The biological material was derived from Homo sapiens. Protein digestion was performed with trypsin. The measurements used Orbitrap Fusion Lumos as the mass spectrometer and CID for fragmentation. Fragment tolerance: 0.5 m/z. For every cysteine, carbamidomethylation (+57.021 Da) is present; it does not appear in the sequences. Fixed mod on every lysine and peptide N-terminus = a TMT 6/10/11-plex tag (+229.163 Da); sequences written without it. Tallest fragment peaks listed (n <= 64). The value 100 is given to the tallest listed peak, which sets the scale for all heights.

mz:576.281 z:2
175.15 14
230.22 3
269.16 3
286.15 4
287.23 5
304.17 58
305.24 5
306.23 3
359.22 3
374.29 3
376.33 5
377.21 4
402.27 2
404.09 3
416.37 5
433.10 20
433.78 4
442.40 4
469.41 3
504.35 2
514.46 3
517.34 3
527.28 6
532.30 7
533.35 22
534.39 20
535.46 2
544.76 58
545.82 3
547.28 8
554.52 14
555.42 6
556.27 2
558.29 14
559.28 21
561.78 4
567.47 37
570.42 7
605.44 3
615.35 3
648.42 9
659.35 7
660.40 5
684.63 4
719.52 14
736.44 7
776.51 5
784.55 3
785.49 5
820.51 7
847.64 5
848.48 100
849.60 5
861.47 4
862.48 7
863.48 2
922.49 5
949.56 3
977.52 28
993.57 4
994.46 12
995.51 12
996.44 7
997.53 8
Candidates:
1. GEMTAEER [secure, 99%]
Modifications: only the fixed ones
Calculated mass: 1150.5491 Da
Matched intensity: 49%
Bonds covered: 6 of 7
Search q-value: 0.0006
Taxon: Homo sapiens
Order not fixed by the main ion series: G1-E2
Fragment ions:
b6	848.48
y2	304.17
precursor-18^2	567.47
b7	977.52
y3 or y7^2	433.10
b5	719.52
y1	175.15
b4	648.42
b3	547.28
a6	820.51
y6	736.44
b2	416.37
b6 isotope	849.60
y2-18	286.15
y5	605.44
a7	949.56
y4	504.35